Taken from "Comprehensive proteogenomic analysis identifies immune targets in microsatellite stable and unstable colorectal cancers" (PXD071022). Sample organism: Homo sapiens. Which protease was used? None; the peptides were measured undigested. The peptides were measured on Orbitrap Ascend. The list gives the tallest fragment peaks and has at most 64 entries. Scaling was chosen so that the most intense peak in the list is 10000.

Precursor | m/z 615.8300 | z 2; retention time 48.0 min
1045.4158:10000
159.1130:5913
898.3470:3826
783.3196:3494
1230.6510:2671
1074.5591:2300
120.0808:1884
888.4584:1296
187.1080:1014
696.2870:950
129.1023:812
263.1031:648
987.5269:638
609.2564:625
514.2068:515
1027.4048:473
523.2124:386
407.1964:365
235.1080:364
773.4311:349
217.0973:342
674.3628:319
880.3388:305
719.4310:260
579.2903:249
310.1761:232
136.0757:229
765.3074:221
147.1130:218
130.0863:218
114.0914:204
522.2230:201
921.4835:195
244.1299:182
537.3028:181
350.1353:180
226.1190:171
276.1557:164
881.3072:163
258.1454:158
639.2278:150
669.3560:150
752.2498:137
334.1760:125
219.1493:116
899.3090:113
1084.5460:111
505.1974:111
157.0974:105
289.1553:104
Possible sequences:
1. GVSVDVHQVYK, probability 0.99
Modified residues: none; Formula: C55H87N15O17; Calculated monoisotopic mass: 1229.6404 Da; Mass error: +4.1 ppm; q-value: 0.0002; Source protein: PRELI domain-containing protein 2 (PRELID2, Q8N945); Precursor neutral mass: 1229.645 Da; Stretches of unproven order: G1-V2, Q8-V9
Labelled peaks: 129.1023 a2 | 130.0863 y1-NH3 | 136.0757 imm Y | 147.1130 y1 | 157.0974 b2 | 226.1190 b3-H2O | 244.1299 b3 | 310.1761 y2 | 537.3028 y4 | 674.3628 y5 | 773.4311 y6 | 888.4584 y7 | 921.4835 b9 | 987.5269 y8 | 1074.5591 y9 | 1084.5460 b10 | 1230.6510 precursor
Apparently also in the isolation window: SVFDSSSDMEK [z=2] - 187.1080 b2 | 276.1557 y2 | 334.1760 b3 | 407.1964 y3 | 522.2230 y4 | 609.2564 y5 | 696.2870 y6 | 783.3196 y7 | 898.3470 y8 | 1045.4158 y9